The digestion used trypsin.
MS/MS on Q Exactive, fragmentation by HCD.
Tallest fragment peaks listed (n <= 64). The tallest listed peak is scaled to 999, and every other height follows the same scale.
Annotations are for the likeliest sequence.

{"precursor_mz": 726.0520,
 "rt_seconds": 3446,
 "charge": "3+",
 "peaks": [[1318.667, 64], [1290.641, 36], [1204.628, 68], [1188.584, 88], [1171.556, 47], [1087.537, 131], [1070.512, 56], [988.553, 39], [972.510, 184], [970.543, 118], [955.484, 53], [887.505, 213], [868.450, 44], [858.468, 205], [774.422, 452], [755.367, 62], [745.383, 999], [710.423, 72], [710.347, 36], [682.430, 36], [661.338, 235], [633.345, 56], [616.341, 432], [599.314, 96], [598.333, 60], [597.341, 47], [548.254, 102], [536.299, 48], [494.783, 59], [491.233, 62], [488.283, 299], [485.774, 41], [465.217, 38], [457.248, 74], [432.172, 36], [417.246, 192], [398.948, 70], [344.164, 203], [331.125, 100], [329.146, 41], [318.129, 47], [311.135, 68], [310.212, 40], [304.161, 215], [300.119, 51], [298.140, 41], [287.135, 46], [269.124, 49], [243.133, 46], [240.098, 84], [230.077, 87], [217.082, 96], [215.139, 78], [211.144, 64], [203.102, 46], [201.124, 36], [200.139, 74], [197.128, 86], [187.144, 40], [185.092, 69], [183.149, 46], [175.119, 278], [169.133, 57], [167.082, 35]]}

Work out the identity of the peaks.
y1 +R (175.119), y2 +E (304.161), y3 +I (417.246), y4 +A (488.283), y5 +Q (616.341), y6 +E (745.383), y7 +I (858.468), y8 +N (972.510), y9 +D (1087.537), y10 +T (1188.584), b2 +IP (211.144), b3 +V (310.212), b4 +M[+15.9949] (457.248), b6 +FG (661.338), b7 +I (774.422), b8 +L (887.505), b9 +T (988.553), b11 +TD (1204.628), b12 +N (1318.667), y2-NH3 (287.135), y5-H2O (598.333), y5-NH3 (599.314), y8-NH3 (955.484), y9-NH3 (1070.512), y10-NH3 (1171.556), b6-CH4SO (597.341), b7-CH4SO (710.423), b9-H2O (970.543), a2 (183.149), a6 (633.345), internal-PV-CO (169.133), internal-TT-H2O (185.092), internal-LT-CO (187.144), internal-PV (197.128), internal-TT (203.102), internal-LT (215.139), internal-TD (217.082), internal-DN (230.077), internal-IE (243.133), internal-TTD-H2O (300.119), internal-EQA-H2O (311.135), internal-TTD (318.129), internal-EQA (329.146), internal-TDN (331.125), internal-PVM[+15.9949] (344.164), internal-TTDN (432.172), internal-M[+15.9949]FGI (465.217), internal-PVM[+15.9949]F (491.233), internal-PVM[+15.9949]FG (548.254)

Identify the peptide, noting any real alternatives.
IPVM[+15.9949]FGILTTDNIEQAIER 99%

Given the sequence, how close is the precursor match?
The theoretical value, m/z 726.0488, yields a relative error of +4.4 ppm.

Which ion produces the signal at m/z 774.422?
The ion at m/z 774.422 is b7, corresponding to the first 7 residues (IPVMFGI), charge 1+.

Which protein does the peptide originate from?
6,7-dimethyl-8-ribityllumazine synthase (ribH, C7GB09), residues 110 to 128.